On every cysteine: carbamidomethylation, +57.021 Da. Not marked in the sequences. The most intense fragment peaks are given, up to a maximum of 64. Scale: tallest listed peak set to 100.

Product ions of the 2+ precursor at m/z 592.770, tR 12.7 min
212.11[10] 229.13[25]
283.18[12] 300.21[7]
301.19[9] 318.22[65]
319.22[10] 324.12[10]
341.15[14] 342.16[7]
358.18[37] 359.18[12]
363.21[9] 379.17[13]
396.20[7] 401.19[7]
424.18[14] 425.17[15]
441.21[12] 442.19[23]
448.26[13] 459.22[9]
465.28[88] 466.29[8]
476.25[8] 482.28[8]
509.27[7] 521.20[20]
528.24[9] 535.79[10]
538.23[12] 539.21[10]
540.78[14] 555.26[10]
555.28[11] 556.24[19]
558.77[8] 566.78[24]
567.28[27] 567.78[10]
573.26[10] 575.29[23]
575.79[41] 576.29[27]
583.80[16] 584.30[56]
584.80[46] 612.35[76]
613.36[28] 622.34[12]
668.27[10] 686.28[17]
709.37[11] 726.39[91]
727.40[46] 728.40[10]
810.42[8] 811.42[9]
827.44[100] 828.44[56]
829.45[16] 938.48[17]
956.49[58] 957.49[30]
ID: NNETNFFNGK (confidence 0.99)
Molecular formula: C51H73N15O18
Calculated mass: 1183.5258 Da
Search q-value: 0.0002
Organism: Saccharomyces cerevisiae
Specificity: one end was not made by the enzyme
Residues whose order the peaks leave open: N8-K10
Matched peaks: 212.11 = b(2)-NH3, 229.13 = b(2), 300.21 = y(3)-H2O, 301.19 = y(3)-NH3, 318.22 = y(3), 341.15 = b(3)-NH3, 358.18 = b(3), 359.18 = b(3) 13C, 441.21 = b(4)-H2O, 442.19 = b(4)-NH3, 448.26 = y(4)-NH3, 459.22 = b(4), 465.28 = y(4), 466.29 = y(4) 13C, 535.79 = y(9)(2+), 555.28 = b(5)-H2O, 556.24 = b(5)-NH3, 573.26 = b(5), 583.80 = precursor-H2O(2+), 612.35 = y(5), 613.36 = y(5) 13C, 709.37 = y(6)-NH3, 726.39 = y(6), 727.40 = y(6) 13C, 810.42 = y(7)-NH3, 827.44 = y(7), 828.44 = y(7) 13C, 938.48 = y(8)-H2O, 956.49 = y(8), 957.49 = y(8) 13C

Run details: In terms of species, the sample is from Saccharomyces cerevisiae. Recorded for this sample: strain: BY4741; material: isolated vacuoles; genotype: wild type; time: stationary phase. The peptides result from digestion with trypsin. MS2 resolution: low (0.5 m/z tolerance).